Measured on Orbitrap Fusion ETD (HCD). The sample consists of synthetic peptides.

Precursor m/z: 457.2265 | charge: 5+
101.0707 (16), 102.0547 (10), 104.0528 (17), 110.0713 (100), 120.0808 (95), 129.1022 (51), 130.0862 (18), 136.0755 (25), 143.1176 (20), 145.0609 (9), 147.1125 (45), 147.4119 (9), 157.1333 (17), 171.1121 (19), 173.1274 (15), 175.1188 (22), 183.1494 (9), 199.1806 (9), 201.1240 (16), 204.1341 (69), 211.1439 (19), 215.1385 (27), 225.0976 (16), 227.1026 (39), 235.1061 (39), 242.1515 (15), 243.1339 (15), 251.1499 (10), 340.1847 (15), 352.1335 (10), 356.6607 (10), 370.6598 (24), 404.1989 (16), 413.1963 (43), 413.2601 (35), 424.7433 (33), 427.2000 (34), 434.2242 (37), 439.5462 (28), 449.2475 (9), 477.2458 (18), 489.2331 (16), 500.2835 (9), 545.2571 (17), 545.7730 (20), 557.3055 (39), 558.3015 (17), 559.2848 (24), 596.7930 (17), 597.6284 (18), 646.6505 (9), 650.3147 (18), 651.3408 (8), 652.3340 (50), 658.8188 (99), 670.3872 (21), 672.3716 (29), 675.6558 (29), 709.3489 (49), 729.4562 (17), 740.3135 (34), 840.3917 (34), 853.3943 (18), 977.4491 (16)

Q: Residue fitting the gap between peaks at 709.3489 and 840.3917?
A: The distance between the peaks is 131.0428, which fits the residue mass of methionine (M), 131.0405.

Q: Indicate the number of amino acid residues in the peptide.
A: The peptide is 20 residues long.

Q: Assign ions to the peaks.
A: y_1 at 147.1125, y_2 at 204.1341, y_4 at 434.2242, y_6 at 709.3489, y_7 at 840.3917, y_8 at 977.4491, y_8^2+ at 489.2331, y_9^2+ at 545.7730, y_11^2+ at 658.8188, y_11^3+ at 439.5462, y_12^3+ at 477.2458, y_15^3+ at 597.6284, y_16^3+ at 646.6505, y_17^3+ at 675.6558, b_2 at 171.1121, b_8 at 853.3943, b_8^2+ at 427.2000, b_11^2+ at 596.7930, y_1-18 at 129.1022, y_1-17 at 130.0862, y_5-17 at 545.2571, y_11-17^2+ at 650.3147, a_2 at 143.1176, internal GS at 145.0609, internal LP-28 at 183.1494, internal LP at 211.1439, internal EL-28 at 215.1385, internal HS at 225.0976, internal PE at 227.1026, internal SF at 235.1061, internal EL at 243.1339, internal HL at 251.1499, internal LPE at 340.1847, imm Q at 101.0707, imm E at 102.0547, imm M at 104.0528, imm H at 110.0713, imm F at 120.0808

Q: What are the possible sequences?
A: LGSSFHSHLPELHMFQTEGK [firm, 99%]